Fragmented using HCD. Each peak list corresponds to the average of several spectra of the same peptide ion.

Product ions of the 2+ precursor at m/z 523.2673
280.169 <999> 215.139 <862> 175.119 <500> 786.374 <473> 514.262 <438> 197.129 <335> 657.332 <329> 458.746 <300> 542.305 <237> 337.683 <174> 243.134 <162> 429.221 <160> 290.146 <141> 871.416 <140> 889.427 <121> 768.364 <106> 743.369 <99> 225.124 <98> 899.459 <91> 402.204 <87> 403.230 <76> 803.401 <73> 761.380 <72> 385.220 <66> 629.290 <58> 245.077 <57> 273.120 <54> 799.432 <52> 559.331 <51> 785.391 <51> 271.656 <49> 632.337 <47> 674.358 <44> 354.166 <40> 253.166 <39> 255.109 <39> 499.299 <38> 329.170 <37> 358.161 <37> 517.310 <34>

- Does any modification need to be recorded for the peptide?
  No, none.

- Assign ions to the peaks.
  175.119 y1+ +R | 290.146 y2+ +D | 559.331 y4+ +LR | 280.169 y4++ | 674.358 y5+ +D | 337.683 y5++ | 803.401 y6+ +E | 402.204 y6++ | 458.746 y7++ +L | 243.134 b2+ +EL | 871.416 b7+ | 273.120 y2-NH3+ | 429.221 y3-NH3+ | 542.305 y4-NH3+ | 271.656 y4-NH3++ | 657.332 y5-NH3+ | 329.170 y5-NH3++ | 785.391 y6-H2O+ | 786.374 y6-NH3+ | 899.459 y7-NH3+ | 225.124 b2-H2O+ | 354.166 b3-H2O+ | 215.139 a2+ | 514.262 precursor-H2O++ | 245.077 ED internal | 358.161 LED internal | 385.220 DLR internal

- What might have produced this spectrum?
  1) ELEDLRDR (almost certain, 99%)